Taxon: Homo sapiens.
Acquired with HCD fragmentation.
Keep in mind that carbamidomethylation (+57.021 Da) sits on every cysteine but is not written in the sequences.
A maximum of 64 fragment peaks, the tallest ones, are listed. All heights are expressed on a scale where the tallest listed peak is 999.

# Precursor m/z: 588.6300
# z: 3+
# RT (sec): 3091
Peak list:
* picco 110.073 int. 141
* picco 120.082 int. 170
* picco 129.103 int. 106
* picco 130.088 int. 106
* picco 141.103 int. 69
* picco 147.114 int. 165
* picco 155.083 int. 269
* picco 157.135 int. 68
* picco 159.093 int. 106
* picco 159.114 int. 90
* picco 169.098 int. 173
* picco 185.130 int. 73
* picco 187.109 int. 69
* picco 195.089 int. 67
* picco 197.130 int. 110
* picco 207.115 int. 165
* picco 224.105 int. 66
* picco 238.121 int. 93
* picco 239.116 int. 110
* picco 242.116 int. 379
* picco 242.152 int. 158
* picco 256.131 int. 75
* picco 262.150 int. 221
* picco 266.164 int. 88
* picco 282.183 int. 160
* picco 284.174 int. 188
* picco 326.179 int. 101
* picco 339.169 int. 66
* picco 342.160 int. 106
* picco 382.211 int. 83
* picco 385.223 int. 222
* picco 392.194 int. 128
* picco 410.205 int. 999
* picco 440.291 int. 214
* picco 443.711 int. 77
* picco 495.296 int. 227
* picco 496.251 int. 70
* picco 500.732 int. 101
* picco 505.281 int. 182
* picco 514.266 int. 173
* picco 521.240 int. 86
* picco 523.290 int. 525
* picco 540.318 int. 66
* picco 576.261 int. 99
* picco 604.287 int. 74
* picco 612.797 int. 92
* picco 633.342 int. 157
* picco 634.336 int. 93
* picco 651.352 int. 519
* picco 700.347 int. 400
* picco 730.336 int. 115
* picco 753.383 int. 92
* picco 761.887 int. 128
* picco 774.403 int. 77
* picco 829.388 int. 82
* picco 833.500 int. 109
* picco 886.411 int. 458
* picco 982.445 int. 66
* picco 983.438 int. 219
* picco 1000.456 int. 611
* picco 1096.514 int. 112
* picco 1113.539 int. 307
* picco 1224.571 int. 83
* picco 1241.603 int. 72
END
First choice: PGSPAIQINGEWETHK
P(correct): 0.90
Competing matches: nothing close
Modified residues: none
Cleavages seen: 14 of 15
Species: Homo sapiens
Neutral mass: 1762.868 Da
Fragment matches:
- 110.073: imm H
- 129.103: y1-H2O
- 130.088: y1-NH3
- 141.103: int(PA-CO)
- 147.114: y1
- 155.083: b2
- 157.135: int(AI-CO)
- 159.093: imm W
- 169.098: int(PA)
- 185.130: int(AI)
- 224.105: b3-H2O
- 238.121: int(SPA-H2O)
- 239.116: int(TH)
- 242.116: b3
- 242.152: int(IQ)
- 256.131: int(SPA)
- 266.164: y2-H2O
- 282.183: int(PAI)
- 284.174: y2
- 339.169: b4
- 342.160: y5-NH3^2
- 382.211: a5
- 385.223: y3
- 392.194: b5-H2O
- 410.205: b5
- 443.711: y7^2
- 495.296: a6
- 496.251: y4-H2O
- 500.732: y8^2
- 505.281: b6-H2O
- 514.266: y4
- 523.290: b6
- 633.342: b7-H2O
- 651.352: b7
- 700.347: y5
- 753.383: y13-NH3^2
- 761.887: y13^2
- 829.388: y6
- 886.411: y7
- 982.445: y8-H2O
- 983.438: y8-NH3
- 1000.456: y8
- 1096.514: y9-NH3
- 1113.539: y9
- 1224.571: y10-NH3
- 1241.603: y10